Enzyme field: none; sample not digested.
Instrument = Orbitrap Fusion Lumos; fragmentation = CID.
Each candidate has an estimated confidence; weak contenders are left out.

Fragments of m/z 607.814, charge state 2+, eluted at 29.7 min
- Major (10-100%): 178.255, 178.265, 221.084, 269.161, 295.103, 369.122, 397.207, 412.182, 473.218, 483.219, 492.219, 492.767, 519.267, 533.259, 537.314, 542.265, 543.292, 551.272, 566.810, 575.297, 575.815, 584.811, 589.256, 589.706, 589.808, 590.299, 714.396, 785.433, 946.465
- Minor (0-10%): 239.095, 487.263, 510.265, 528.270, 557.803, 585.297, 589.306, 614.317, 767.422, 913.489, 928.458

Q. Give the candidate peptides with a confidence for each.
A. ETAQAIKGM[+15.9949]HI, very strong

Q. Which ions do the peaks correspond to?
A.
  269.161 y2
  412.182 b4-H2O
  473.218 y4
  483.219 b5-H2O
  492.767 y9++
  533.259 b10-H2O++
  537.314 y5-CH4SO
  542.265 b10++
  543.292 y10++
  575.815 p-CH4SO++
  614.317 b6
  714.396 y6
  785.433 y7
  913.489 y8
  928.458 b9-H2O
  946.465 b9

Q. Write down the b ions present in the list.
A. b6, b9 and b10.

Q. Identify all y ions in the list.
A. y2, y4, y6, y7, y8, y9 and y10.